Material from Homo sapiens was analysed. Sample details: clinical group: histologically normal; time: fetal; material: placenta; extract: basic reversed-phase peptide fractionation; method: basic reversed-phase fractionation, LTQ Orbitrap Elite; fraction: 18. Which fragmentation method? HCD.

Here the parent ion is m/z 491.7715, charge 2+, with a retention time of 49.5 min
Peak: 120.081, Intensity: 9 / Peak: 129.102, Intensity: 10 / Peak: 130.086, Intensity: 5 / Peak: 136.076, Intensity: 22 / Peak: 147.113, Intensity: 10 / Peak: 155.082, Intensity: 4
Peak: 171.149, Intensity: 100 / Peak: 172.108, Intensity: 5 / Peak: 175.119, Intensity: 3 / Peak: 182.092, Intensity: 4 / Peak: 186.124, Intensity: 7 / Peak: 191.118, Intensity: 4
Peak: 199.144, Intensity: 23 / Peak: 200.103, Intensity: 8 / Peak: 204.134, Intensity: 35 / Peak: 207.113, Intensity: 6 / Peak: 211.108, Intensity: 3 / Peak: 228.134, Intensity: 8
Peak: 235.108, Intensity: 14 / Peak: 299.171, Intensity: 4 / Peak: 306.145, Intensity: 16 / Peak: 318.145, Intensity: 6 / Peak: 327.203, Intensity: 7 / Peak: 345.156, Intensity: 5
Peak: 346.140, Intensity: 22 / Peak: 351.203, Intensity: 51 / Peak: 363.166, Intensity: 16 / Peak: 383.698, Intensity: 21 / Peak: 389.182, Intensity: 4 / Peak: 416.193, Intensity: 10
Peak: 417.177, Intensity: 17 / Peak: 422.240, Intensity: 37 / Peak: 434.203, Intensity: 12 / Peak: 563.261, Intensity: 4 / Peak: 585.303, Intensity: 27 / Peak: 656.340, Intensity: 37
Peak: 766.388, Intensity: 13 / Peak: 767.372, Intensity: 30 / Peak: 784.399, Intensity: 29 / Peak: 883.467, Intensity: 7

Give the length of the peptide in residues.
It has 9 residues.

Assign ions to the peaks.
147.113 y1 +K, 204.134 y2 +G, 351.203 y3 +F, 422.240 y4 +A, 585.303 y5 +Y, 656.340 y6 +A, 784.399 y7 +Q, 883.467 y8 +V, 199.144 b2 +VV, 327.203 b3 +Q, 129.102 y1-H2O, 130.086 y1-NH3, 186.124 y2-H2O, 767.372 y7-NH3, 171.149 a2, 172.108 int. QA-CO, 200.103 int. QA, 207.113 int. AY-CO, 228.134 int. VQ, 235.108 int. AY, 299.171 int. VQA, 306.145 int. AYA, 363.166 int. QAY, 434.203 int. QAYA, 120.081 Imm-F, 136.076 Imm-Y

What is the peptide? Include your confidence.
1. VVQAYAFGK, probability 99%

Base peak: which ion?
The peak at m/z 171.149 is a2: the first 2 residues (VV), charge 1+, minus CO.

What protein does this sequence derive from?
5'-nucleotidase (NT5E, P21589), residues 277 to 285.

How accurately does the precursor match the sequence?
The calculated value is m/z 491.7715, and the resulting error is +0.1 ppm.

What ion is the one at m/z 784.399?
The identity of the m/z 784.399 peak is y7: the last 7 residues (QAYAFGK), charge 1+.